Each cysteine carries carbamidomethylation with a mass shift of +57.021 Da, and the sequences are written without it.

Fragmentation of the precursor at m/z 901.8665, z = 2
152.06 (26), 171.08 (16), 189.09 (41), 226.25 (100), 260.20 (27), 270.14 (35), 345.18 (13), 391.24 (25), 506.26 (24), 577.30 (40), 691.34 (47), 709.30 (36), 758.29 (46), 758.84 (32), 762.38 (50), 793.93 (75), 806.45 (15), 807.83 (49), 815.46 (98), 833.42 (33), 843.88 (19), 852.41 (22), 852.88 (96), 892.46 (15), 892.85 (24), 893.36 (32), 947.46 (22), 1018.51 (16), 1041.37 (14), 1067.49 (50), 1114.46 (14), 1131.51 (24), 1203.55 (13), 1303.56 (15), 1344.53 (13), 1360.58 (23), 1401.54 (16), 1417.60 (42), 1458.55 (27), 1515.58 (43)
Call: TSVGGGDDS(ph)NAANADMIK
Assignment confidence: very high
Alternatives: -
Elemental formula: C67H112N21O33PS
Theoretical neutral mass: 1801.7190 Da
Precursor error: -0.3 ppm
Cleavages seen: 13 of 17
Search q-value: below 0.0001
Observed mass: 1801.718 Da
Residues whose order the peaks leave open: T1-S2, G6-D8, I17-K18
Peaks accounted for: y_2 (260.20), y_3 (391.24), y_4 (506.26), y_5 (577.30), y_6 (691.34), y_7 (762.38), y_8 (833.42), y_9 (947.46), y_10 (1114.46), y_13 (1401.54), y_14 (1458.55), y_15 (1515.58), y_15++ (758.29), y_16++ (807.83), b_2 (189.09), b_4 (345.18), y_11-H3PO4 (1131.51), y_13-H3PO4 (1303.56), y_14-H3PO4 (1360.58), y_15-H3PO4 (1417.60), y_15-H3PO4++ (709.30), y_16-H3PO4++ (758.84), b_2-H2O (171.08), b_3-H2O (270.14), parent-H3PO4++ (852.88), parent-NH3++ (893.36)

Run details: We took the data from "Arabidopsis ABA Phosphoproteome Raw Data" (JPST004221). The sample was taken from Arabidopsis thaliana. Experimental condition: strain: Col-0; genotype: wild type; material: root; treatment: abscisic acid (ABA); dose: 50 µM; time: 0 min; extract: phosphopeptide enrichment (HAMMOC). Protease used: trypsin. The peptide ions were fragmented by HCD; the mass spectrometer was Q Exactive.